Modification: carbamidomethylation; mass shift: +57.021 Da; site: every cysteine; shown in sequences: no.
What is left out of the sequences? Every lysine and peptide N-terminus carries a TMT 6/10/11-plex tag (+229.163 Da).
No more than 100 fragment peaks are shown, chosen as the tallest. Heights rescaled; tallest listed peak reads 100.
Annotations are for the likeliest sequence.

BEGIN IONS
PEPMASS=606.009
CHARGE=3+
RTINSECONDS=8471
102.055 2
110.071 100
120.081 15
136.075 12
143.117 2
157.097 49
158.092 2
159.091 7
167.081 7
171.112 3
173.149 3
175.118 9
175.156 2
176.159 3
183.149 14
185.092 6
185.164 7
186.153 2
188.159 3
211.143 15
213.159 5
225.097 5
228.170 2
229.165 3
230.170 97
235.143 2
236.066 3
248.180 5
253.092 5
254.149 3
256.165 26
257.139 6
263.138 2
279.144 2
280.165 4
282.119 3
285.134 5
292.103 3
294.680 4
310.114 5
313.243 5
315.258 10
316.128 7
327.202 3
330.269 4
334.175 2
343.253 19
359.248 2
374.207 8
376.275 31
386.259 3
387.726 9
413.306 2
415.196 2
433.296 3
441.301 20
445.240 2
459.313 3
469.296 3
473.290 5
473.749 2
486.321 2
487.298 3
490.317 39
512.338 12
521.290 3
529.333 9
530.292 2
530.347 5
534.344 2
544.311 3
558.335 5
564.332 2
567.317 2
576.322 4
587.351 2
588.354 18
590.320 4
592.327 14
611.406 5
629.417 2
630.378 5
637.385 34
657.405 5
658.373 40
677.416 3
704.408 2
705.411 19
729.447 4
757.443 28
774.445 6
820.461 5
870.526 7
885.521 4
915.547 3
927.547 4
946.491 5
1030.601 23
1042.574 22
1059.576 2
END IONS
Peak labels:
ion	m/z
imm E	102.055
imm H	110.071
imm F	120.081
internal IG-CO	143.117
imm W	159.091
internal IG	171.112
internal VI-CO	185.164
internal VI	213.159
internal DH-CO	225.097
tag ion	230.170
internal DH	253.092
internal HF-CO	257.139
internal HF	285.134
internal GDH	310.114
a1	315.258
internal WE	316.128
b1	343.253
y1-NH3	359.248
y1	376.275
y4²⁺	387.726
internal WEV	415.196
y5²⁺	445.240
y2-NH3	473.290
y6²⁺	473.749
y2	490.317
y7-H2O²⁺	521.290
b2	529.333
y7²⁺	530.292
b8²⁺	590.320
a3	630.378
y3	637.385
b3	658.373
a4	729.447
b4	757.443
y4	774.445
b5	870.526
b6	927.547
y6	946.491
b7	1042.574
y7	1059.576
Hits:
1. IWEVIGDHFNK 99%
Modifications: only the fixed ones; Formula: C80[13C]8H132N18[15N]2O21; Monoisotopic mass: 1815.0085 Da; Intensity explained: 59%; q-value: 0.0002; Observed mass: 1815.005 Da; Order not fixed by the main ion series: none

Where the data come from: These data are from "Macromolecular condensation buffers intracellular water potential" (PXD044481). Source organism: Mus musculus. Sample conditions: material: primary lung fibroblasts; tmt channels: control, hypoosmotic, hyperosmotic, low temperature, high temperature (duplicates) mixed in one run. Peptides were generated by digestion with trypsin. Instrument: Q Exactive, HCD.